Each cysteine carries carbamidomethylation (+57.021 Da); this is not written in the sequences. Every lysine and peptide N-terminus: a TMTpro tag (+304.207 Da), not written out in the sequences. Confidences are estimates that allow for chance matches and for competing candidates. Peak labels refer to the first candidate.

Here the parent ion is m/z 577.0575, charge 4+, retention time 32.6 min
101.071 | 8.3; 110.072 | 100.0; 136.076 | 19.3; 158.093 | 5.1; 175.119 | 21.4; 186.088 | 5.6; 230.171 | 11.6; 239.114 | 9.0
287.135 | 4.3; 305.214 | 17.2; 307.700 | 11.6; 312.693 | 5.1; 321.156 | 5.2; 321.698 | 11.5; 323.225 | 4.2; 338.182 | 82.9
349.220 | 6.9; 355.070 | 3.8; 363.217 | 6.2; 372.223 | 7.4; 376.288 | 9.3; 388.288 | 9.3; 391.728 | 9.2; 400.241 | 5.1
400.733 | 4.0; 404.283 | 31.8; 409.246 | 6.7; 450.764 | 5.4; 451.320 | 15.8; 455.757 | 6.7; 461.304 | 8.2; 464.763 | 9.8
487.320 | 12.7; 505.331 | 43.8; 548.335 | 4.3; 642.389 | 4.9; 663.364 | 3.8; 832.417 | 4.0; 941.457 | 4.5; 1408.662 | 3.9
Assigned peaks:
y1 +R: 175.119
y2 +Y: 338.182
y11^2+: 832.417
b1 +V: 404.283
b2 +T: 505.331
b3 +H: 642.389
b3^2+: 321.698
b4^2+ +T: 372.223
b5^2+ +G: 400.733
b6^2+ +Q: 464.763
y1-NH3: 158.093
y2-NH3: 321.156
b2-H2O: 487.320
b3-H2O^2+: 312.693
b4-H2O^2+: 363.217
b5-H2O^2+: 391.728
b6-H2O^2+: 455.757
a1: 376.288
internal GQ: 186.088
internal TH: 239.114
internal TGQ: 287.135
internal DK: 548.335
internal DDK: 663.364
imm Q: 101.071
imm H: 110.072
imm Y: 136.076
cleaved tag: 305.214
Putative peptide: VTHTGQVYDDKDYR
Est. probability: 0.99
Not ruled out: none close
PTMs: only the fixed ones | Calculated mass: 2304.1996 Da | Matched intensity: 82% | Backbone bonds with an ion: 8 of 13 | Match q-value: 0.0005 | Source protein: NADH dehydrogenase [ubiquinone] iron-sulfur protein 6, mitochondrial (NDUFS6, O75380) | Location: 39-52 | Protein's organism: Homo sapiens | Residues the ladder does not order: V7-D12

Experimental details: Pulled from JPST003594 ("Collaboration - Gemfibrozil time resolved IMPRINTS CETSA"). The biological material was derived from Homo sapiens. Time-resolved IMPRINTS-CETSA (thermal shift proteomics) study of PC3 prostate cancer cells treated with 1 mM gemfibrozil, to find proteins whose thermal stability changes over time after treatment. DMSO control and four treatment times (30 min, 2 h, 6 h, 12 h) in three biological replicates were TMT16-multiplexed per heating temperature and fractionated before LC-MS. Proteins were subjected to digestion with trypsin. The measurements used Q Exactive as the mass spectrometer and HCD for fragmentation.